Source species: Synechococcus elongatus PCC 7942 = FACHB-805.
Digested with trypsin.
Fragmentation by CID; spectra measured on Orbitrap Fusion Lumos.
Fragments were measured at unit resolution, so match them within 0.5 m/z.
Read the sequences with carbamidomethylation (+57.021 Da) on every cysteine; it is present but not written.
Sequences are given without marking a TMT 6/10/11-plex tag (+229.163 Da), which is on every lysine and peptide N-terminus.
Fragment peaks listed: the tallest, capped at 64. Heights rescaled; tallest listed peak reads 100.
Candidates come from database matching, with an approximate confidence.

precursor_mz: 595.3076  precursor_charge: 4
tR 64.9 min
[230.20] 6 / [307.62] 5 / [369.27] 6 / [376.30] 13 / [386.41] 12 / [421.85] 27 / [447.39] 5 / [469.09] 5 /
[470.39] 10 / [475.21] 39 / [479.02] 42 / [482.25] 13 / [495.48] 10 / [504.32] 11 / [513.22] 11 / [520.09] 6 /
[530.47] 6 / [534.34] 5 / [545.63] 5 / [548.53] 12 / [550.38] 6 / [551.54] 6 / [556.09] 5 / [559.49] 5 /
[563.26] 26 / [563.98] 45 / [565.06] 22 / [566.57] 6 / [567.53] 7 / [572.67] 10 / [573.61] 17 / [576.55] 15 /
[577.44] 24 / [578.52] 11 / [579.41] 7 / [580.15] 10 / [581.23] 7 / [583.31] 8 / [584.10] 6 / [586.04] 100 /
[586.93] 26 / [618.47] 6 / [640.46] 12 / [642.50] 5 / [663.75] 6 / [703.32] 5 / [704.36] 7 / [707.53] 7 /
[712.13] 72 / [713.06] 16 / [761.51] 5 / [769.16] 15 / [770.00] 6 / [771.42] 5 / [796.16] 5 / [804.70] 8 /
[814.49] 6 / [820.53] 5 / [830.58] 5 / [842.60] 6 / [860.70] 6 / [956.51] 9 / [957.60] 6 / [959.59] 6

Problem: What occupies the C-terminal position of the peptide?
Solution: R = arginine.

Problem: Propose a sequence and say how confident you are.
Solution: {"HGAFEANPETGELVHLQSGR": 0.95}

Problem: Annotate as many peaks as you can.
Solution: b5++ = 386.41 | b6++ = 421.85 | y4 = 447.39 | y13+++ = 475.21 | b7++ = 479.02 | b3 = 495.48 | y14+++ = 513.22 | y10++ = 548.53 | y13++ = 712.13 | y14++ = 769.16 | b5 = 771.42 | b6 = 842.60 | b7 = 956.51 | b7 isotope = 957.60

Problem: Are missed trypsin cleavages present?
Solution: Zero missed sites.

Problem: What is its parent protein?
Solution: TIGR02652 family protein (Synpcc7942_1960, Q31LS9), residues 38 to 57; number of other genes with the same peptide: 1.

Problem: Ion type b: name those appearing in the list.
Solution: b3, b5, b6 and b7.

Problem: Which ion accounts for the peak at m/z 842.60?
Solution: It is b6 at m/z 842.60: the first 6 residues (HGAFEA), charge 1+.